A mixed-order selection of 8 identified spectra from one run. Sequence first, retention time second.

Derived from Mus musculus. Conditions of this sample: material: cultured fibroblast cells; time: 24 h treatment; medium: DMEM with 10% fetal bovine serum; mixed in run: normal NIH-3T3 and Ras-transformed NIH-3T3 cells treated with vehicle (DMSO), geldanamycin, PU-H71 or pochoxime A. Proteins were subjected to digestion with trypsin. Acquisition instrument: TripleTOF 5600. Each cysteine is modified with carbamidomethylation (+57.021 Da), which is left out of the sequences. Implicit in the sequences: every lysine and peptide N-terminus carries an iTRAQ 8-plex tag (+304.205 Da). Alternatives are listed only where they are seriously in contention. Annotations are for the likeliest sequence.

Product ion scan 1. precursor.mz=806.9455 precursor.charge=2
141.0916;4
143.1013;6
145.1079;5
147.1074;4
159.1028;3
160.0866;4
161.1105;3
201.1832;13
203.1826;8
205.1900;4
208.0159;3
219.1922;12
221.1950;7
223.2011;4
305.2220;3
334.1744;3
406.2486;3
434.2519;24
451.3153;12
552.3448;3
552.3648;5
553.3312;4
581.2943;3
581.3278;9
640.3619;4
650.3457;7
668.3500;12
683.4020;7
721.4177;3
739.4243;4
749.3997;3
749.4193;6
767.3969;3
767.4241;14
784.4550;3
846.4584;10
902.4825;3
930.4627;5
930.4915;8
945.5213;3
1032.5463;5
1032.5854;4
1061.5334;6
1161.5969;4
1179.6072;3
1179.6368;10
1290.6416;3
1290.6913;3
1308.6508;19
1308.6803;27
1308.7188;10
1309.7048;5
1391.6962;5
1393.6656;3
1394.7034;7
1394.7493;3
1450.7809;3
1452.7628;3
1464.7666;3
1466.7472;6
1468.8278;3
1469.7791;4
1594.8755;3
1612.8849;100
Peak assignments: 1612.8849 prec; 434.2519 b1; 767.4241 b4; 451.3153 y1; 668.3500 b3; 846.4584 y4; 1179.6368 y7; 581.3278 b2; 930.4915 b5; 650.3457 b3-H2O; 683.4020 y3; 1061.5334 b6; 749.4193 b4-H2O; 552.3648 y2; 553.3312 a2; 739.4243 a4; 640.3619 a3; 1032.5854 y6; 945.5213 y5; 334.1744 internal-FSV
Best candidate: EFSVYMTK (confidence 0.99)
tR = 32.2 min

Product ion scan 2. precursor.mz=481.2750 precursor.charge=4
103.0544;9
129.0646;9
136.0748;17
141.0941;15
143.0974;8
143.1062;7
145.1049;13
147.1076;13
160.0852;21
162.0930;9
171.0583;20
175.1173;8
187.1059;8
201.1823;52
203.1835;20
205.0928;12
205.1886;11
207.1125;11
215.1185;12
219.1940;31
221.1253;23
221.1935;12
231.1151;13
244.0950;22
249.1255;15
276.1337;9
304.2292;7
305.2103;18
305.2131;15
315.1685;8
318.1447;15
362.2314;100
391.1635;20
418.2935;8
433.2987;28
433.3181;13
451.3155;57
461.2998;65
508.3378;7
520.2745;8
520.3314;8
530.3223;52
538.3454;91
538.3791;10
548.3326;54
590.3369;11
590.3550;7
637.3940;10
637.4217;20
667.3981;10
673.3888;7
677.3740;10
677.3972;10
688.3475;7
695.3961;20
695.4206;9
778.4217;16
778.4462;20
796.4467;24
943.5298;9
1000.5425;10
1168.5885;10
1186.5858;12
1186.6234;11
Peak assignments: 362.2314 b1; 538.3454 y2; 461.2998 b2; 451.3155 y1; 548.3326 b3; 530.3223 b3-H2O; 433.2987 a2; 796.4467 b5; 695.3961 b4; 778.4462 b5-H2O; 637.4217 y3; 305.2103 tag ion; 1186.5858 b9; 1000.5425 b7; 1168.5885 b9-H2O; 677.3972 b4-H2O; 129.0646 internal-GA; 943.5298 b6; 276.1337 internal-FGA; 520.3314 a3; 187.1059 internal-VS
Best candidate: GVSFTFGADVVSK (confidence 0.99)
tR = 37.4 min

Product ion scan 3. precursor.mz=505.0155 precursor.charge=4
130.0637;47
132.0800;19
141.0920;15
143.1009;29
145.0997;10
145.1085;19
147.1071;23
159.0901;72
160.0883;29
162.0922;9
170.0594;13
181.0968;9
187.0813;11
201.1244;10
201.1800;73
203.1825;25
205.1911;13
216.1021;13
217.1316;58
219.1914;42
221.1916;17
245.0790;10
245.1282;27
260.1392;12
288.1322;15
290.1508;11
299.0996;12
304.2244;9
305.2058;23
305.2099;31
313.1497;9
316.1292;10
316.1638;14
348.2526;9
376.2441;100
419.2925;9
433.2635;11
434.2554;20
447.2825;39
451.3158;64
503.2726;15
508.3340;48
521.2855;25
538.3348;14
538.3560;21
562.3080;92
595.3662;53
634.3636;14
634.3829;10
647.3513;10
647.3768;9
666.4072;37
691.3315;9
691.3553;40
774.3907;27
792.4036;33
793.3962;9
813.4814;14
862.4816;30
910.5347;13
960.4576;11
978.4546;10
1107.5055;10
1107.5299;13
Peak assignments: 376.2441 b1; 562.3080 b3; 159.0901 immonium W; 451.3158 y1; 217.1316 internal-PF-CO; 595.3662 y3; 508.3340 y2; 691.3553 b4; 447.2825 b2; 666.4072 y4; 792.4036 b5; 305.2099 tag ion; 774.3907 b5-H2O; 245.1282 internal-PF; 288.1322 internal-TW; 316.1638 internal-PFA; 813.4814 y5; 910.5347 y6; 1107.5299 b7; 260.1392 internal-TW-CO; 960.4576 b6-H2O; 316.1292 internal-WE; 419.2925 a2; 348.2526 a1
Best candidate: AADETWEPFASGK (confidence 0.99)
tR = 32.9 min

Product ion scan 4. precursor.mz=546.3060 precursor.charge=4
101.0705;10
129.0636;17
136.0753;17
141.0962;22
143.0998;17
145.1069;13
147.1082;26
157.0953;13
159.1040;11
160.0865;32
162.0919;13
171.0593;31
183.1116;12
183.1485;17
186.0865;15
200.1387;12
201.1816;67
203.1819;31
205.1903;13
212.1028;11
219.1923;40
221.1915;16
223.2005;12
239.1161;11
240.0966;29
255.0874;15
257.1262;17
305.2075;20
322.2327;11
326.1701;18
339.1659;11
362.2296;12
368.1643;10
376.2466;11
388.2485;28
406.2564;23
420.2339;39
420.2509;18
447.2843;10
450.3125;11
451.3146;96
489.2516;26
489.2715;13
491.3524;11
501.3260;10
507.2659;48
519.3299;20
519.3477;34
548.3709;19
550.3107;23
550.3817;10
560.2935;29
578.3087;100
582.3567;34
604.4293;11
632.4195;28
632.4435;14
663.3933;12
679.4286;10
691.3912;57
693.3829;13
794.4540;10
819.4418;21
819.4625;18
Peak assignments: 578.3087 b3; 451.3146 y1; 691.3912 b4; 507.2659 b2; 420.2339 b1; 582.3567 y2; 560.2935 b3-H2O; 489.2516 b2-H2O; 550.3107 a3; 819.4418 b5; 305.2075 tag ion; 693.3829 y3-NH3; 663.3933 a4; 101.0705 immonium Q; 794.4540 y11-NH3(2+)
Best candidate: DSAIQQQVANLQMK (confidence 0.99)
tR = 34.9 min

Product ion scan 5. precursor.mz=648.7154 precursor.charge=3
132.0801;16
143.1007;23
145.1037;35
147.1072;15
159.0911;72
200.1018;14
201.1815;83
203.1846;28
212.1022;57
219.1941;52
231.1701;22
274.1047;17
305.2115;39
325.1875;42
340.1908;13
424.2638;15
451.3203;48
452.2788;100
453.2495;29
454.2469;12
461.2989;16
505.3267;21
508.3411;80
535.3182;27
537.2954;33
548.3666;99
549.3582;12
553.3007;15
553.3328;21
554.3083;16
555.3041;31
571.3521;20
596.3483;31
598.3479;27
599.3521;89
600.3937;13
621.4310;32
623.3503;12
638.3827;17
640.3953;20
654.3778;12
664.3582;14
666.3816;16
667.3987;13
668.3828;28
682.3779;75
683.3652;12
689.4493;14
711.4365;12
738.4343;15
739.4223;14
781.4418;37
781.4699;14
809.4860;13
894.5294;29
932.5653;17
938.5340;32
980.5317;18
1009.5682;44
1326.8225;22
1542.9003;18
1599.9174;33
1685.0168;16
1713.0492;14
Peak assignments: 452.2788 b1; 599.3521 b2; 508.3411 y2; 159.0911 immonium W; 451.3203 y1; 1009.5682 b6; 305.2115 tag ion; 621.4310 y3; 938.5340 b5; 571.3521 a2; 340.1908 internal-PLE; 809.4860 b4
Best candidate: FFPLEAWQIGK (confidence 0.90)
tR = 49.0 min

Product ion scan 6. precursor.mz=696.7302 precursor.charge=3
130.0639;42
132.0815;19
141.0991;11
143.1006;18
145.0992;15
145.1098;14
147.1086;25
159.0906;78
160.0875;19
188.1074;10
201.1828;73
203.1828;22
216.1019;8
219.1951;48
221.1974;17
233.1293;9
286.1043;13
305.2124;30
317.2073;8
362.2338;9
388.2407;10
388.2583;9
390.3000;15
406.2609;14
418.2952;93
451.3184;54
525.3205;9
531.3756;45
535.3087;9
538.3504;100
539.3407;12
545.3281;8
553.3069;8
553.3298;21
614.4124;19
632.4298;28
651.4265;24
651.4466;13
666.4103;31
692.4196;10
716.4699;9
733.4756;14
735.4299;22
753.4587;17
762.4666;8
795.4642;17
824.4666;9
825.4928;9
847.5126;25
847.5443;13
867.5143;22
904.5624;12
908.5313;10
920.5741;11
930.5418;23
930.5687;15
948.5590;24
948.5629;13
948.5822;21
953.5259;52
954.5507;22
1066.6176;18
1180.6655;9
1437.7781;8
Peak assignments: 538.3504 y2; 451.3184 y1; 953.5259 b6; 666.4103 b3; 305.2124 tag ion; 735.4299 b4-H2O; 553.3298 b2; 1066.6176 b7; 753.4587 b4; 795.4642 y4; 406.2609 b1; 908.5313 y5; 535.3087 b2-H2O; 1180.6655 b8; 824.4666 b5
Best candidate: TFLSAELNLEQSK (confidence 0.99)
Another precursor seems to contribute: ILTTNTWSSELSK (3+, m/z 696.73): 632.4298 b3; 733.4756 b4; 867.5143 y5; 948.5629 b6
tR = 39.2 min

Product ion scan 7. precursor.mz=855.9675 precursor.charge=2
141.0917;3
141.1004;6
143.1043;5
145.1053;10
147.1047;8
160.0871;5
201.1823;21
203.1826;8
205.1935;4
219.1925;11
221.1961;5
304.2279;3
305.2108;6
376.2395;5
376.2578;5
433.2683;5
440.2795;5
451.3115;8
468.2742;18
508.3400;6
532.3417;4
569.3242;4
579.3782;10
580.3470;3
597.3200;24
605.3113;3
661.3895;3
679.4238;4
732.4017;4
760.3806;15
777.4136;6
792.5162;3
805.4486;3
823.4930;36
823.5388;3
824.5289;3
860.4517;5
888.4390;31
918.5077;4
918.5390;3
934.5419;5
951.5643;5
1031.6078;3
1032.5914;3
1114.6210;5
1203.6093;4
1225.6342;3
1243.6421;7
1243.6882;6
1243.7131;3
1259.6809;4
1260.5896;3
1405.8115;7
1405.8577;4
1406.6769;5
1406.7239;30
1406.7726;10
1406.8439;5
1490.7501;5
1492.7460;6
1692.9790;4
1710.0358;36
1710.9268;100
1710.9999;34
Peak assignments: 1710.9268 prec; 823.4930 y5; 888.4390 b4; 597.3200 b2; 468.2742 b1; 760.3806 b3; 579.3782 y3; 451.3115 y1; 1243.6421 y8; 508.3400 y2; 305.2108 tag ion; 1114.6210 y7; 934.5419 y6-NH3; 440.2795 a1; 951.5643 y6; 569.3242 a2; 1203.6093 b7; 1225.6342 y8-H2O
Best candidate: YEYQPFAGK (confidence 0.99)
tR = 28.3 min

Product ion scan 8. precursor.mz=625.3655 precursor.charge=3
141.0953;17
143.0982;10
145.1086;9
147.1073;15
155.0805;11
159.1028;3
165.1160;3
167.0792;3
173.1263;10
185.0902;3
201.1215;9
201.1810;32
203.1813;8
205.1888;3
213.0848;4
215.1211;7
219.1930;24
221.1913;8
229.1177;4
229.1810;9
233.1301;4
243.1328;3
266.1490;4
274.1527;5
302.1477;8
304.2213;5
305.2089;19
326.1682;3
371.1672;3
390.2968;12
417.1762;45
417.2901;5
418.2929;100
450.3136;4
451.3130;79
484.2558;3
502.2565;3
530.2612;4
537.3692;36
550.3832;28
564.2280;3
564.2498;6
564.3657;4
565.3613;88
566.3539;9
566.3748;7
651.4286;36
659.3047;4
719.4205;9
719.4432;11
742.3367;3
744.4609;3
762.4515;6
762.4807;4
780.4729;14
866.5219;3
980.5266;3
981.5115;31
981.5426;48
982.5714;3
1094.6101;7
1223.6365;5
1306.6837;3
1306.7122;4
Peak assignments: 418.2929 b1; 565.3613 b2; 451.3130 y1; 981.5426 b6; 417.1762 internal-PGFD; 537.3692 a2; 651.4286 y3; 550.3832 y2; 305.2089 tag ion; 780.4729 y4; 390.2968 a1; 719.4432 b4; 155.0805 internal-PG; 173.1263 internal-TV-CO; 201.1215 internal-TV; 302.1477 internal-FPG; 1094.6101 b7; 762.4515 y4-H2O; 1223.6365 b8; 530.2612 internal-PGFDL; 229.1177 internal-DL; 1306.6837 b9-H2O; 243.1328 internal-LE
Best candidate: LFPGFDLETVK (confidence 0.99)
tR = 45.9 min